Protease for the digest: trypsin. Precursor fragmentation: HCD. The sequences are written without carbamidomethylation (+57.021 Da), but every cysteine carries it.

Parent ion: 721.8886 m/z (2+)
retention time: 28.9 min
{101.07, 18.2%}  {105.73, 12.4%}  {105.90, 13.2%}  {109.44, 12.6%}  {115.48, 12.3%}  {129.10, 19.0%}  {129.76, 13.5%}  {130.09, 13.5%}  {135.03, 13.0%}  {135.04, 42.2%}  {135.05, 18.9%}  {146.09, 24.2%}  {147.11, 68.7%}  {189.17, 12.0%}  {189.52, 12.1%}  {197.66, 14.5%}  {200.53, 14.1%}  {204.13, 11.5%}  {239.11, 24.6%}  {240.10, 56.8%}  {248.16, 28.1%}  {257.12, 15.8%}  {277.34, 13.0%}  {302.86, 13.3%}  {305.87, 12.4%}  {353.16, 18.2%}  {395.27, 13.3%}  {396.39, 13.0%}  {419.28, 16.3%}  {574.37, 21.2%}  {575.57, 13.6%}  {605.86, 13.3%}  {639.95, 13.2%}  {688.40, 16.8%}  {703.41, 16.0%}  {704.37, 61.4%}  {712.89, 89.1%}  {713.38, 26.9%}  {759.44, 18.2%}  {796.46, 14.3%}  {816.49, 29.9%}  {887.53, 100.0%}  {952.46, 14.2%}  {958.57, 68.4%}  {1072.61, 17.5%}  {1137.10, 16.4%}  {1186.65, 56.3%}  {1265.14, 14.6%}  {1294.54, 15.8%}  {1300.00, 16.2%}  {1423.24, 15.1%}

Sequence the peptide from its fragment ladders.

The precursor has m/z 721.8886 and charge 2+, which gives a neutral mass of 1441.763 Da.

The y ions, taken from the C-terminus, build up from water plus a proton (19.018):
y1 147.11: +128.09 = K
y2 248.16: +101.05 = T
y 574.37: +326.21 = an unread stretch
y 703.41: +129.04 = E
y 816.49: +113.08 = L/I
y 887.53: +71.04 = A
y 958.57: +71.04 = A
y 1072.61: +114.04 = N
y 1186.65: +114.04 = N
Remainder from the last y ion to MH+: 256.12 = possibly Q + Q

Sequence with mass gaps: {256.12}NNAALE{326.21}TK. L is written for L/I.

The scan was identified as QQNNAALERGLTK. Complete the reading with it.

QQ accounts for the 256.12 gap (calc. 256.117).
RGL accounts for the 326.21 gap (calc. 326.207).
The whole peptide comes to 1441.764 Da, against 1441.763 measured.

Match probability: 0.99
Peaks accounted for: 101.07 -> a_1, 129.10 -> y_1-H2O, 130.09 -> y_1-NH3, 147.11 -> y_1, 239.11 -> b_2-H2O, 240.10 -> b_2-NH3, 248.16 -> y_2, 257.12 -> b_2, 353.16 -> b_3-H2O, 574.37 -> y_5, 703.41 -> y_6, 712.89 -> p-H2O++, 713.38 -> p-NH3++, 816.49 -> y_7, 887.53 -> y_8, 958.57 -> y_9, 1072.61 -> y_10, 1186.65 -> y_11